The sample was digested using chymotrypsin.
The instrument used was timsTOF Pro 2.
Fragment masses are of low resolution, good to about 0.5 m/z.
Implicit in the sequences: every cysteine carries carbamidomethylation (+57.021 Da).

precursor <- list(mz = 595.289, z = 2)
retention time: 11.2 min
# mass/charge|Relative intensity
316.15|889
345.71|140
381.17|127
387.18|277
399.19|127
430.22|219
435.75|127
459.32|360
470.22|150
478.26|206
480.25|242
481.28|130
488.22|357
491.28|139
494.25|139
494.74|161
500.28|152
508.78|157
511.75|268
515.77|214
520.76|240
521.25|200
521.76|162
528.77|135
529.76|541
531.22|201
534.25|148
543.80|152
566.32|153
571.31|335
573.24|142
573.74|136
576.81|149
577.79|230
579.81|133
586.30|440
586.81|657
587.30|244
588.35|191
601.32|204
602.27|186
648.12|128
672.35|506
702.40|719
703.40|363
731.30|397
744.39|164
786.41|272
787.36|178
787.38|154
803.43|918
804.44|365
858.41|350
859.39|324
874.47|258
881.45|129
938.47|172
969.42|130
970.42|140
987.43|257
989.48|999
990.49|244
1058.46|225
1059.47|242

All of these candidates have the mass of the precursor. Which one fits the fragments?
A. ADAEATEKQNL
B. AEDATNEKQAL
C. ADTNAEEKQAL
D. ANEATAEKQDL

B, peptide AEDATNEKQAL. Matched b and y ions stand at 5 for A, 17 for B, 10 for C and 4 for D.

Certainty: 99%
Fragment matches:
b3	316.15
b4	387.18
y4	459.32
b5-H2O	470.22
b5	488.22
b10++	529.76
prec-H2O++	586.30
y5	588.35
y6	702.40
y6 isotope	703.40
b7	731.30
y7-NH3	786.41
y7-NH3 isotope	787.36
y7	803.43
y7 isotope	804.44
y8	874.47
b9-H2O	969.42
b9-NH3	970.42
b9	987.43
y9	989.48
y9 isotope	990.49
b10	1058.46